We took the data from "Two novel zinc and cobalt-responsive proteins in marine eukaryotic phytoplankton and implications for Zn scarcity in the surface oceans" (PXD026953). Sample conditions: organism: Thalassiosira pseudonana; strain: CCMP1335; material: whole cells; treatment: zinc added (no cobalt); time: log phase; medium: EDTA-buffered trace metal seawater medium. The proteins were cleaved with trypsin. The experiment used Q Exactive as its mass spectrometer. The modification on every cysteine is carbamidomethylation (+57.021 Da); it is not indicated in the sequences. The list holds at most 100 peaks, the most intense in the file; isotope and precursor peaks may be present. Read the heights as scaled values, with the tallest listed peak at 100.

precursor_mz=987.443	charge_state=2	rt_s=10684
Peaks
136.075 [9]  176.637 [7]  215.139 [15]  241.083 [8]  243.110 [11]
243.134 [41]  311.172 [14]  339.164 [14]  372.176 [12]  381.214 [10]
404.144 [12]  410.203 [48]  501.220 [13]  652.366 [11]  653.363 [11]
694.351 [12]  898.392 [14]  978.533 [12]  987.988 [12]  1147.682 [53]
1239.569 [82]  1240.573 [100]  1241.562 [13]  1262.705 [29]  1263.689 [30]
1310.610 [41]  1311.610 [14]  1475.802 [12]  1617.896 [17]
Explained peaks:
* 136.075 = imm. Y
* 215.139 = a2
* 243.134 = b2
* 372.176 = b3
* 501.220 = b4
* 898.392 = y7
* 1239.569 = y10
* 1240.573 = y10 iso1
* 1310.610 = y11
* 1311.610 = y11 iso1
Likeliest peptide: IEEEYAPMLDEWYASK [90%]
Theoretical neutral mass: 1972.8764 Da
Matched intensity: 50%
Cleavages seen: 6 of 15
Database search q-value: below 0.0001
From protein: AMP-dependent synthetase/ligase domain-containing protein (THAPSDRAFT_25042, B8CDL6)
Residues: 544-559
Precursor neutral mass: 1972.871 Da